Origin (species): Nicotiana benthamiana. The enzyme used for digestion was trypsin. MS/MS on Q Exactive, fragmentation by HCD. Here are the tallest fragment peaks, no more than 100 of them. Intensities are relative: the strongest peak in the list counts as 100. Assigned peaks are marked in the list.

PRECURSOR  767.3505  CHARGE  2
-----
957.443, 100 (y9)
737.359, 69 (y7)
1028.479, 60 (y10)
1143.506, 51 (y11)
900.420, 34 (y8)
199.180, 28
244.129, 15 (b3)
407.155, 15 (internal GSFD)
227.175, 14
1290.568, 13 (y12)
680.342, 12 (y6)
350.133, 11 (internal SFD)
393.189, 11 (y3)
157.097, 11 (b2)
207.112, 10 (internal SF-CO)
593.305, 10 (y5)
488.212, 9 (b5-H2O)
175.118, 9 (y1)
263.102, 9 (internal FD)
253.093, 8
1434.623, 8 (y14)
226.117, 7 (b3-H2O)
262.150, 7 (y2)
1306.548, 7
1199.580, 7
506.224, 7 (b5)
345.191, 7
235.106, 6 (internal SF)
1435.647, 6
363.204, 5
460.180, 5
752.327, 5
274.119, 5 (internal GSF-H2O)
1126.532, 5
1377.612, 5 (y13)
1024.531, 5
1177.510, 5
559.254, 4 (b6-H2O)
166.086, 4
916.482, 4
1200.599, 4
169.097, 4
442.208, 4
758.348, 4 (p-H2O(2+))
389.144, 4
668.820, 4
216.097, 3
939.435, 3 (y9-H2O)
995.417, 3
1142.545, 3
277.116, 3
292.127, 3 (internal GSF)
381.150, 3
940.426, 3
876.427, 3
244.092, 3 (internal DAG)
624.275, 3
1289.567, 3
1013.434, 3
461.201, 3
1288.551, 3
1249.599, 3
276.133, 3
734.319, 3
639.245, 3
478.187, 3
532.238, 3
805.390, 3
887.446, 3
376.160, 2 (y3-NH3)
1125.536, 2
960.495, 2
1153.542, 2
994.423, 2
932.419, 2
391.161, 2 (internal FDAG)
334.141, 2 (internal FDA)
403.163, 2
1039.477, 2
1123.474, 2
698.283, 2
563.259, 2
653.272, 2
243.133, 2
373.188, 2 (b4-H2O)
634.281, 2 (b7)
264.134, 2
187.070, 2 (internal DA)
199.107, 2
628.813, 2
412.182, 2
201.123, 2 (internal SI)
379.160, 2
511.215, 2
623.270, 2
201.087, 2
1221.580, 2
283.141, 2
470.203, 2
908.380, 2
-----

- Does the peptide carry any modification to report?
  No.

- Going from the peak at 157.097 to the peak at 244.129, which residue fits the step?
  Taking the difference yields 87.032, in agreement with serine (S), residue mass 87.032.

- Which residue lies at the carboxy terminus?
  R, arginine.

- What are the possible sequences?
  1. VGSFDAGYGSSIMSR, 99%

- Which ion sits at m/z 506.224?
  m/z 506.224, ion b5, the first 5 residues (VGSFD), charge 1+.

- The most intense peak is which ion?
  The m/z 957.443 peak is y9, meaning the last 9 residues (GYGSSIMSR), charge 1+.